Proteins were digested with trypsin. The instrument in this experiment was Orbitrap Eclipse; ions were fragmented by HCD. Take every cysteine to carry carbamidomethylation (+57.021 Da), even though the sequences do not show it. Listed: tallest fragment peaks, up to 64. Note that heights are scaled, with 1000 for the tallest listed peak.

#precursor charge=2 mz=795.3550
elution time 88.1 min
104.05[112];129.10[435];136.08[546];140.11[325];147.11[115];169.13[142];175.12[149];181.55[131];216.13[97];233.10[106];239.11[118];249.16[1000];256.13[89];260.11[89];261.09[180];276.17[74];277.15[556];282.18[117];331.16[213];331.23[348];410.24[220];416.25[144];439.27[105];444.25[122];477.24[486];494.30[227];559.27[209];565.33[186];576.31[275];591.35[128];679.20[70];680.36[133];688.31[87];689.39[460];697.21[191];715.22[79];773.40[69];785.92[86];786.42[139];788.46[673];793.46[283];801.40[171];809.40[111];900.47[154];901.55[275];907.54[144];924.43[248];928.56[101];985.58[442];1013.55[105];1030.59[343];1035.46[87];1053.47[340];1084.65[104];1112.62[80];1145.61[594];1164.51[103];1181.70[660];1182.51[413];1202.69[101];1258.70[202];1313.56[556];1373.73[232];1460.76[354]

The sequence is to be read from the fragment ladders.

From precursor m/z 795.3550 and charge 2+, the neutral mass comes to 1588.695 Da.

y series, C-terminal end first, starting from the mass of water plus a proton (19.018):
y1 147.11: +128.09 = K
y ion 331.23: +184.12 = a gap that fits A + L/I (order open)
y ion 494.30: +163.07 = Y
y ion 565.33: +71.03 = A
y ion 680.36: +115.03 = D
y ion 809.40: +129.04 = E
y ion 924.43: +115.03 = D
y ion 1053.47: +129.04 = E
y ion 1182.51: +129.04 = E
y ion 1313.56: +131.05 = M
Step from the last y ion to MH+: 276.14 = a gap that fits L/I + Y (order open)

Combined: [276.14]MEEDEDAY[184.12]K. These steps give only the mass of each gap.

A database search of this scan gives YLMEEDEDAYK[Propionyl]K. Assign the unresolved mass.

YL accounts for the 276.14 gap (calc. 276.147).
K[Propionyl] accounts for the 184.12 gap (calc. 184.121).
The whole peptide comes to 1588.697 Da, against 1588.695 measured.

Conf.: 0.90
Ions assigned: 104.05: Imm-M | 129.10: y1-H2O | 136.08: Imm-Y | 147.11: y1 | 249.16: a2 | 277.15: b2 | 331.23: y2 | 494.30: y3 | 565.33: y4 | 680.36: y5 | 809.40: y6 | 924.43: y7 | 1035.46: y8-H2O | 1053.47: y8 | 1164.51: y9-H2O | 1182.51: y9 | 1313.56: y10